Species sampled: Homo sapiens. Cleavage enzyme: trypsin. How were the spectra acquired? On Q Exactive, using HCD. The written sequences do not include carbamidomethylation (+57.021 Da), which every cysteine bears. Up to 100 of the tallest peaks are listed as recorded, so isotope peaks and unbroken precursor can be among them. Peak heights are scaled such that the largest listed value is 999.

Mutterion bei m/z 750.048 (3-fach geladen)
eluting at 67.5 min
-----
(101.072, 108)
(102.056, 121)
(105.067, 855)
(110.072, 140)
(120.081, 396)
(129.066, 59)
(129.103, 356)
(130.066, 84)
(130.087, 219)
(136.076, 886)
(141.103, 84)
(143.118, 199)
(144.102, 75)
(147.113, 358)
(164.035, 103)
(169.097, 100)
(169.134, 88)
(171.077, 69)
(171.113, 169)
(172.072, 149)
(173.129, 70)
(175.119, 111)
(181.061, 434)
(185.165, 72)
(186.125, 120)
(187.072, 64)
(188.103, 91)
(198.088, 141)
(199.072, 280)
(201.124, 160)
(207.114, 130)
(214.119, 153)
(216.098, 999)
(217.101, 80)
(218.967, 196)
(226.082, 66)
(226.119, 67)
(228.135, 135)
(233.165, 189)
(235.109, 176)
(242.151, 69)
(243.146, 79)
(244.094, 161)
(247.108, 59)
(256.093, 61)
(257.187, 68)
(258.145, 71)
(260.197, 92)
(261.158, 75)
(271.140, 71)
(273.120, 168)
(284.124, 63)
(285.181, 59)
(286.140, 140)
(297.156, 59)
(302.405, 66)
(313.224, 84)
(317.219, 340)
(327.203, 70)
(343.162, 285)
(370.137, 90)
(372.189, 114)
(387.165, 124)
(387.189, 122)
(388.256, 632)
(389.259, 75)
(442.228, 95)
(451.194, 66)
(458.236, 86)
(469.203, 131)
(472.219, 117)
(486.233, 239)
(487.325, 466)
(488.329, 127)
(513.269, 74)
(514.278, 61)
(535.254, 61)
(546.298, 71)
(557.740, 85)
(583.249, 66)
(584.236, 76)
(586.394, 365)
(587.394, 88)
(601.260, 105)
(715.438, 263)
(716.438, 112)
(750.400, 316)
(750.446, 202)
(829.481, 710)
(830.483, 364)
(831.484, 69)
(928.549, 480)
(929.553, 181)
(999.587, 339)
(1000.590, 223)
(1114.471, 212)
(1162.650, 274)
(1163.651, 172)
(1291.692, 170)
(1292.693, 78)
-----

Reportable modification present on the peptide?
Yes. What should be reported: a diglycine remnant of ubiquitin on K8.

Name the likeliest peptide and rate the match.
{"SQGNVDNK[GG]EYAVNEVVAGIK": "99%"}

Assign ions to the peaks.
216.098,b2
136.076,imm(Y)
829.481,y8
388.256,y4
928.549,y9
487.325,y5
586.394,y6
830.483,y8 isotope
147.113,y1
129.103,y1-H2O
317.219,y3
999.587,y10
343.162,VNE internal
199.072,b2-NH3
1162.650,y11
715.438,y7
486.233,b5
1000.590,y10 isotope
130.087,y1-NH3
143.118,AV-CO internal
929.553,y9 isotope
235.109,YA internal
1163.651,y11 isotope
1291.692,y12
171.113,AV internal
273.120,b3
244.094,NE internal
214.119,NV internal
172.072,GN internal
198.088,b2-H2O
228.135,VAG internal
469.203,b5-NH3
207.114,YA-CO internal
488.329,y5 isotope
387.165,b4
102.056,imm(E)
186.125,NV-CO internal
472.219,DNK[GG] internal
372.189,K[GG]E internal
716.438,y7 isotope
101.072,imm(Q)
601.260,b6
442.228,VNEV internal
260.197,y2
188.103,a2
370.137,b4-NH3
587.394,y6 isotope
458.236,a5
217.101,b2 isotope
1292.693,y12 isotope
584.236,b6-NH3
389.259,y4 isotope
271.140,GNV internal
327.203,VVAG internal
242.151,AGI internal
831.484,y8 2nd isotope
583.249,b6-H2O
226.082,NE-H2O internal
256.093,b3-NH3
535.254,K[GG]EY internal
129.066,AG internal

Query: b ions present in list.
b2, b3, b4, b5 and b6.